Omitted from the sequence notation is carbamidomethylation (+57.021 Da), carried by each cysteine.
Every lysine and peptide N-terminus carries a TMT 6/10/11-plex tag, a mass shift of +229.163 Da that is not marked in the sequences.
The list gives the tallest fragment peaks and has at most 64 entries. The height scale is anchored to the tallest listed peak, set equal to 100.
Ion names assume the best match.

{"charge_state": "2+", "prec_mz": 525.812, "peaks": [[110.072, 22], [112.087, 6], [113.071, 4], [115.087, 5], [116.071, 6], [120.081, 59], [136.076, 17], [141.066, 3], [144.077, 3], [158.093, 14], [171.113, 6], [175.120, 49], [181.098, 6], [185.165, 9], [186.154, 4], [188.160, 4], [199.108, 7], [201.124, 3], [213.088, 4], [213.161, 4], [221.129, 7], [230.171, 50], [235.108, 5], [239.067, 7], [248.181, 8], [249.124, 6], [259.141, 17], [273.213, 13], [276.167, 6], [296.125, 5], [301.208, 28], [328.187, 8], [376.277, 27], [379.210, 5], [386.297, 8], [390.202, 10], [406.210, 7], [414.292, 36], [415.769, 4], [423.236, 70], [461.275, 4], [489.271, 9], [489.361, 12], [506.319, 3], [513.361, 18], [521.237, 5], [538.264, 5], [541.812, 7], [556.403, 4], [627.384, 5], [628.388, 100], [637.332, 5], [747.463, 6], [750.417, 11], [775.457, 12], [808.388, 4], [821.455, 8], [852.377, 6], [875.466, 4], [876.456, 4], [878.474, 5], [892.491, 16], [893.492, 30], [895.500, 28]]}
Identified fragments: y1 at 175.120; y2 at 276.167; y3 at 423.236; y4 at 538.264; y5 at 637.332; y6 at 750.417; b1 at 301.208; b2 at 414.292; b3 at 513.361; b4 at 628.388; b5 at 775.457; y1-NH3 at 158.093; y2-NH3 at 259.141; y3-NH3 at 406.210; y4-NH3 at 521.237; a1 at 273.213; a2 at 386.297; a5 at 747.463; internal-LV-CO at 185.165; internal-LV at 213.161; internal-FT-CO at 221.129; internal-FT at 249.124; internal-LVN[Deamidated] at 328.187; imm R-NH3 at 112.087; imm F at 120.081; intact tag at 230.171
Likeliest peptide: ALVN[Deamidated]FTR
ID confidence: 99%
Mods: deamidation on N4; Elemental formula: C45[13C]4H80N11[15N]O13; Cleavages seen: 6 of 6; Observed mass: 1049.609 Da; Stretches of unproven order: none

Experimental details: The origin of the sample is Mus musculus. The sample: strain: C57BL/6J; material: pancreatic islets.